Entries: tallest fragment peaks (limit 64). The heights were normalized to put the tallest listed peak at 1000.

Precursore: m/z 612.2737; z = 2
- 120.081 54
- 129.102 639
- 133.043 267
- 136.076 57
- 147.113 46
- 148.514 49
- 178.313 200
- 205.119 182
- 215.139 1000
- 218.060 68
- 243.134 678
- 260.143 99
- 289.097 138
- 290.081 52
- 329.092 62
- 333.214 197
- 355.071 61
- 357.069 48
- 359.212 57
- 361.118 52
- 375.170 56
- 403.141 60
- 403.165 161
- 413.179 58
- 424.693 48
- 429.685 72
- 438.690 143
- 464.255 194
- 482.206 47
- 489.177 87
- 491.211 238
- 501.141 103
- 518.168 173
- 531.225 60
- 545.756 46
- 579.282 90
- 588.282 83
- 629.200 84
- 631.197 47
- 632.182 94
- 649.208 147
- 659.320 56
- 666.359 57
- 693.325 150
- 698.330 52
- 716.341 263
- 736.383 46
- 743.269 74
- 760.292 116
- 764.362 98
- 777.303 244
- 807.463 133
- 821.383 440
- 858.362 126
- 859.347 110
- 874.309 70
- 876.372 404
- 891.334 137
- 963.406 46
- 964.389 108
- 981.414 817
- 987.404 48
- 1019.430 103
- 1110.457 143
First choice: LEC(+57.02)GANDMKVS
Certainty: near certain
Chemical formula: C48H82N14O19S2
Monoisotopic mass: 1222.5322 Da
Precursor error: +0.5 ppm
Explained intensity: 60%
Backbone bonds with an ion: 9 of 10
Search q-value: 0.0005
Source protein: Uromodulin (UMOD, P07911)
Position in protein: 333-343
Organism: Homo sapiens
Precursor neutral mass: 1222.533 Da
Order not shown by the fragments: V10-S11
Marked peaks: 215.139 = a2, 981.414 = y9, 243.134 = b2, 821.383 = y8, 133.043 = C(cam) immonium, 491.211 = y9^2, 333.214 = y3, 464.255 = y4, 205.119 = y2, 403.165 = b3, 693.325 = y6, 1110.457 = y10, 289.097 = int C(+57.02)GA, 891.334 = b8, 760.292 = b7, 964.389 = y9-NH3, 1019.430 = b9, 260.143 = int MK, 764.362 = y7, 579.282 = y5, 743.269 = b7-NH3, 874.309 = b8-NH3, 218.060 = int C(+57.02)G, 531.225 = b5, 403.141 = int C(+57.02)GAN, 359.212 = int MKV, 375.170 = a3, 290.081 = int EC(+57.02), 361.118 = int NDM, 482.206 = y9-H2O^2, 963.406 = y9-H2O

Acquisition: The specimen is from Homo sapiens. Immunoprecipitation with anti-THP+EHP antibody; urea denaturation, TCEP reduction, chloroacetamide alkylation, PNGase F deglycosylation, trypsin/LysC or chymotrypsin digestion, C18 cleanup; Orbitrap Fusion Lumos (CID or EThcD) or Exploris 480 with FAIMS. Experimental condition: method: Orbitrap Fusion Lumos, trypsin digest, EThcD. enzyme=trypsin. MS2 fragmentation method: HCD.